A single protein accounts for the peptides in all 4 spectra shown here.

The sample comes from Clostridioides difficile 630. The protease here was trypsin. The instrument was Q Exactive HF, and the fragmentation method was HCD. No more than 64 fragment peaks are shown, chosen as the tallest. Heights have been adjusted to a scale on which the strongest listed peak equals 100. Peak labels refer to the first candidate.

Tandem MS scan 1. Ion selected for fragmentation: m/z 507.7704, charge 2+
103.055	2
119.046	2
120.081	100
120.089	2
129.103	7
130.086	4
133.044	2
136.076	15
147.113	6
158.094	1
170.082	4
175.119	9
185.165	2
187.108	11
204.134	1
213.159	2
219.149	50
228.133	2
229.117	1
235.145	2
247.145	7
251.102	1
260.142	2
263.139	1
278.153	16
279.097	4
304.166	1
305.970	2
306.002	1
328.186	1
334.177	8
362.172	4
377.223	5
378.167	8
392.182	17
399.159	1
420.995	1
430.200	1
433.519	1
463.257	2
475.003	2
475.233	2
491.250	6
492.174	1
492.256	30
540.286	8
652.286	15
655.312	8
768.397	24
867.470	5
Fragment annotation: 120.08 -> imm F, 129.10 -> y1-H2O, 130.09 -> y1-NH3, 136.08 -> imm Y, 147.11 -> y1, 185.17 -> int(VI-CO), 213.16 -> int(VI), 219.15 -> a2, 229.12 -> int(ID), 235.15 -> int(YV-CO), 247.15 -> b2, 251.10 -> int(DY-CO), 260.14 -> y2-H2O, 263.14 -> int(YV), 278.15 -> y2, 279.10 -> int(DY), 328.19 -> int(VID), 377.22 -> y3, 378.17 -> int(DYV), 392.18 -> int(IDY), 491.25 -> int(VIDY), 540.29 -> y4, 655.31 -> y5, 768.40 -> y6, 867.47 -> y7
Likeliest peptide: FVIDYVMK
Estimated confidence: 99%

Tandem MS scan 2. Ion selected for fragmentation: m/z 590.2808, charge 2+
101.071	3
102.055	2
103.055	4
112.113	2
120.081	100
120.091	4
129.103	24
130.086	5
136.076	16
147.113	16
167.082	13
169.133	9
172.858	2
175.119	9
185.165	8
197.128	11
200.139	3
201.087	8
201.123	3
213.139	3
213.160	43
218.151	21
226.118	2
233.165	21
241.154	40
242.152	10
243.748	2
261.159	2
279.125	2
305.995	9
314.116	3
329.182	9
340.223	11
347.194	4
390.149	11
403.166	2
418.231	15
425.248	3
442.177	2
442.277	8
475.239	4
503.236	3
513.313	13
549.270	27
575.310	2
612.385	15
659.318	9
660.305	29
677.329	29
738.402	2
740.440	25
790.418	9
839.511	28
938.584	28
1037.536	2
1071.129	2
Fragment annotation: 101.07 -> imm Q, 102.06 -> imm E, 120.08 -> imm F, 129.10 -> y1-H2O, 130.09 -> y1-NH3, 147.11 -> y1, 200.14 -> y2-H2O, 201.09 -> int(AE), 201.12 -> y2-NH3, 218.15 -> y2, 233.17 -> int(FI-CO), 242.15 -> int(IQ), 261.16 -> int(FI), 329.18 -> y3-H2O, 347.19 -> y3, 390.15 -> b3, 403.17 -> int(MAEA), 418.23 -> y4, 475.24 -> a4, 503.24 -> b4, 549.27 -> y5, 659.32 -> y6-H2O, 660.31 -> y6-NH3, 677.33 -> y6, 790.42 -> y7
Likeliest peptide: [Gln->pyro-Glu]-QMFIQMAEAK
Estimated confidence: 99%

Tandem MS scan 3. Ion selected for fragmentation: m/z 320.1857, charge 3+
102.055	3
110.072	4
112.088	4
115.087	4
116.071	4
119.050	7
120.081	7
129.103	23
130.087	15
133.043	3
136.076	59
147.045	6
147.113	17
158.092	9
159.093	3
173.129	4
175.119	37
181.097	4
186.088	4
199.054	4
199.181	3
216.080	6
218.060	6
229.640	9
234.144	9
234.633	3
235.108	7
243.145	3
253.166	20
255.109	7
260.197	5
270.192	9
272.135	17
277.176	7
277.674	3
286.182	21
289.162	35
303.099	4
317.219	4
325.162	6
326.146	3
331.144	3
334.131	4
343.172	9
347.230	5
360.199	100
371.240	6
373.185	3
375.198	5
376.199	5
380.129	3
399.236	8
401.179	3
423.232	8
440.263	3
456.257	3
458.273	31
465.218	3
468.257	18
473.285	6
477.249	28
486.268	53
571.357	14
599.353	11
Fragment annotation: 102.06 -> imm E, 112.09 -> imm R-NH3, 158.09 -> y1-NH3, 175.12 -> y1, 186.09 -> int(AN), 234.63 -> b4-H2O^2, 253.17 -> b2-NH3, 270.19 -> b2, 272.14 -> y2-NH3, 289.16 -> y2, 343.17 -> y3-NH3, 360.20 -> y3, 371.24 -> a3, 373.19 -> int(RES), 399.24 -> b3, 423.23 -> y7^2, 456.26 -> y4-NH3, 458.27 -> a4, 468.26 -> b4-H2O, 473.29 -> y4, 486.27 -> b4, 571.36 -> a5, 599.35 -> b5
Likeliest peptide: LRESLANR
Estimated confidence: 99%

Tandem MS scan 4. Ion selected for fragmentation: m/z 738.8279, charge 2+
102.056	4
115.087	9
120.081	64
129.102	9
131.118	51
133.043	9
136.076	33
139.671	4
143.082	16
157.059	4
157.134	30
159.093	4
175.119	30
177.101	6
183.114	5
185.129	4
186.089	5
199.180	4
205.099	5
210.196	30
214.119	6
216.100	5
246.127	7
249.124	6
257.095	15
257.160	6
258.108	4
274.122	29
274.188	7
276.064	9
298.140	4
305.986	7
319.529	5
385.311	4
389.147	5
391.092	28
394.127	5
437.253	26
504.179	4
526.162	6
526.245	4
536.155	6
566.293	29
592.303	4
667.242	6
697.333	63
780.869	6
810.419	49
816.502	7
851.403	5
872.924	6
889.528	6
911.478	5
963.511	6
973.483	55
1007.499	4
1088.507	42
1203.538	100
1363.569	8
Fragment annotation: 102.06 -> imm E, 133.04 -> imm C(cam), 136.08 -> imm Y, 175.12 -> y1, 246.13 -> a2, 257.16 -> y2-NH3, 274.12 -> b2, 274.19 -> y2, 276.06 -> int(C[Carbamidomethyl]D), 389.15 -> b3, 391.09 -> int(C[Carbamidomethyl]DD), 394.13 -> int(DDY), 437.25 -> y3, 504.18 -> b4, 566.29 -> y4, 667.24 -> b5, 697.33 -> y5, 810.42 -> y6, 973.48 -> y7, 1088.51 -> y8, 1203.54 -> y9, 1363.57 -> y10
Likeliest peptide: LC[Carbamidomethyl]DDYLMEYVR
Estimated confidence: 99%

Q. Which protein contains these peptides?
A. V-type ATP synthase subunit C (atpC, Q184E5).

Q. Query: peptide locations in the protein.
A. QMFIQMAEAK (25-34), LRESLANR (124-131), FVIDYVMK (183-190), LCDDYLMEYVR (264-274).

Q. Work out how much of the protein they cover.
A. 37 out of 325 residues (11%).